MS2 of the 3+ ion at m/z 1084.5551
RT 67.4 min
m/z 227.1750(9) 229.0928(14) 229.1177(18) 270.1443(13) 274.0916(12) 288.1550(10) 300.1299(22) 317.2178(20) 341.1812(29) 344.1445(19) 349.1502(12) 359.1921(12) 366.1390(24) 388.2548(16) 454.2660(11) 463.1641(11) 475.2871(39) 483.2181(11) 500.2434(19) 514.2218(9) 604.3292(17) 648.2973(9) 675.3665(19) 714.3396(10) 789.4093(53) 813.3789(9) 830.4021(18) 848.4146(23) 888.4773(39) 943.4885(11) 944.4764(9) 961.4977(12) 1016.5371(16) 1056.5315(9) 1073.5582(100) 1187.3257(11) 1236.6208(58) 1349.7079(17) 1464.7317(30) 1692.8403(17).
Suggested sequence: SISALDNFISINNAVDIDLYGQVNAESAGIK
How sure: almost certain
Formula: C142H227N37O50
Calculated mass: 3250.6358 Da
Error: +2.4 ppm
Intensity explained: 84%
Backbone bonds with an ion: 17 of 30
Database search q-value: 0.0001
Residues whose order the peaks leave open: S1-S3, L5-F8, S10-V15, D16-I17, G29-K31
Identified fragments:
- 317.2178: y3
- 388.2548: y4
- 475.2871: y5
- 604.3292: y6
- 675.3665: y7
- 789.4093: y8
- 888.4773: y9
- 1016.5371: y10
- 1073.5582: y11
- 1236.6208: y12
- 1349.7079: y13
- 1464.7317: y14
- 1692.8403: y16
- 288.1550: b3
- 359.1921: b4
- 848.4146: b8
- 961.4977: b9
- 1056.5315: y11-NH3
- 270.1443: b3-H2O
- 341.1812: b4-H2O
- 454.2660: b5-H2O
- 830.4021: b8-H2O
- 943.4885: b9-H2O
- 944.4764: b9-NH3
- 229.0928: internal-NN
- 229.1177: internal-LD
- 300.1299: internal-NNA
- 344.1445: internal-DID
- 349.1502: internal-YGQ

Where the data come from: Taxon: Roseburia intestinalis L1-82. Recorded for this sample: strain: L1-82; genome: PRJNA30005; medium: YCFA with 0.5% glucose; time: mid-exponential phase. Proteins were proteolysed with trypsin. Setup: Q Exactive, HCD.